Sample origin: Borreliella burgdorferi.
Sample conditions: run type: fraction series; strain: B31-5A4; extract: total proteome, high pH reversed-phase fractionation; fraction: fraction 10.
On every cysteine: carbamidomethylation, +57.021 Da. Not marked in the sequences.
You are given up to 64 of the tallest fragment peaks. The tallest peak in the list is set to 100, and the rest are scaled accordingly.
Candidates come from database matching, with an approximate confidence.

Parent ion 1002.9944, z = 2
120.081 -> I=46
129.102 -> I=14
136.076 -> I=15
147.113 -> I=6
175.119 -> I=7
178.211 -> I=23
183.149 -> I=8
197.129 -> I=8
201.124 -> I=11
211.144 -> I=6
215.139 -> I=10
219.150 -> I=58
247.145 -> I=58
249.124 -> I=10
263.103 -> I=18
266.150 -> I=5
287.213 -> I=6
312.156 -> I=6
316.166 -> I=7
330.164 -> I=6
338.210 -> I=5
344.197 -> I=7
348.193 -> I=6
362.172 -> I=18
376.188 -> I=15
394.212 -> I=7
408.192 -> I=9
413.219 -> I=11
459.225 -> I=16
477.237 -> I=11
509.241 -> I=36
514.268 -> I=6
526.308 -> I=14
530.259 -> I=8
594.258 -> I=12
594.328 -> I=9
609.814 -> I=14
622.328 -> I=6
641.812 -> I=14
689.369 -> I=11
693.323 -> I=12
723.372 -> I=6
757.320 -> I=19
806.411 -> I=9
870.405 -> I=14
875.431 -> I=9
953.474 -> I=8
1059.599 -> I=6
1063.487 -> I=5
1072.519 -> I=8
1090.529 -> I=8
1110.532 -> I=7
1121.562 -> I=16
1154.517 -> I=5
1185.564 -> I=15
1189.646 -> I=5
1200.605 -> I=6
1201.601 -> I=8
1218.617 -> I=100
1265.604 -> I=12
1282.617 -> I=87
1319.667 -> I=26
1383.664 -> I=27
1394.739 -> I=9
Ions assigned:
120.08: Imm-F
129.10: y1-H2O
136.08: Imm-Y
147.11: y1
197.13: internal IT-H2O
215.14: internal IT
219.15: a2
247.15: b2
263.10: internal FD
266.15: internal PPA
312.16: internal DIT-H2O
316.17: internal PAF
330.16: internal DIT
344.20: y3-CH4SO
362.17: internal VFD
376.19: internal FDI
394.21: b3
408.19: y3
413.22: internal PPAF
477.24: internal FDIT
509.24: b4
526.31: internal PPAFI
530.26: y5-CH4SO
594.26: y5
594.33: a5
609.81: y11-CH4SO++
622.33: b5
641.81: y11++
689.37: internal PPAFIY
693.32: y6-CH4SO
723.37: b6
757.32: y6
806.41: y7-CH4SO
870.41: y7
953.47: y8-CH4SO
1121.56: y10-CH4SO
1185.56: y10
1218.62: y11-CH4SO
1282.62: y11
1319.67: y12-CH4SO
1383.66: y12
Match: FVFDITPPAFIYGENM(+15.99)K
Reliability: confident
Alternative assignments: -
Modifications: oxidation on M16; Monoisotopic mass: 2003.9703 Da; Precursor error: +2.0 ppm; Explained intensity: 81%; Observed mass: 2003.974 Da; Residues the ladder does not order: F1-V2, P8-F10, G13-E14, N15-M16